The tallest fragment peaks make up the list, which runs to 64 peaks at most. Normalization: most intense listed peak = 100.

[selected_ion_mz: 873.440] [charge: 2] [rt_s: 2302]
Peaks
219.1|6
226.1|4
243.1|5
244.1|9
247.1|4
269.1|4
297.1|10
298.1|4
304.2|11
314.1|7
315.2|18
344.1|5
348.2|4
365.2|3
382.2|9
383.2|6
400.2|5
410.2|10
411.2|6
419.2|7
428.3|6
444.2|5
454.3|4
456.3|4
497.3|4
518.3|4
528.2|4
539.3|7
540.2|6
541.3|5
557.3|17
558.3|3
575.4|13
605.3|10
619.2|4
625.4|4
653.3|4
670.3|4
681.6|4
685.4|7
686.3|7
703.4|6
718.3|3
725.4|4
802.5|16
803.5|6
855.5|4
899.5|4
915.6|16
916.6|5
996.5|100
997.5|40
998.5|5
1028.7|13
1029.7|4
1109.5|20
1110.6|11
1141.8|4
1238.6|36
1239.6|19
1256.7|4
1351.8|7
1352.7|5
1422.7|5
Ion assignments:
219.1	a2
247.1	b2
419.2	y5
518.3	y6
557.3	y7-H2O
575.4	y7
605.3	b5
685.4	y8-H2O
703.4	y8
718.3	b6
802.5	y9
915.6	y10
1028.7	y11
1029.7	y11 13C
1141.8	y12
1256.7	y13
Best match: DMENDLLIVQGVAGSGK
Confidence: 0.98
Modified residues: none | Matched intensity: 22% | Cleavages seen: 10 of 16 | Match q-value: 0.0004

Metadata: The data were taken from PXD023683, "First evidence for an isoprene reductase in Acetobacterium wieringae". Sample details: organism: enrichment culture (Acetobacterium wieringae and Comamonas sp.); material: cells; medium: H2/bicarbonate minimal medium; treatment: no isoprene; time: 10 days. The protease here was trypsin. The instrument in this experiment was Orbitrap Fusion Lumos; ions were fragmented by HCD. Fragment m/z values are accurate only to about 0.5.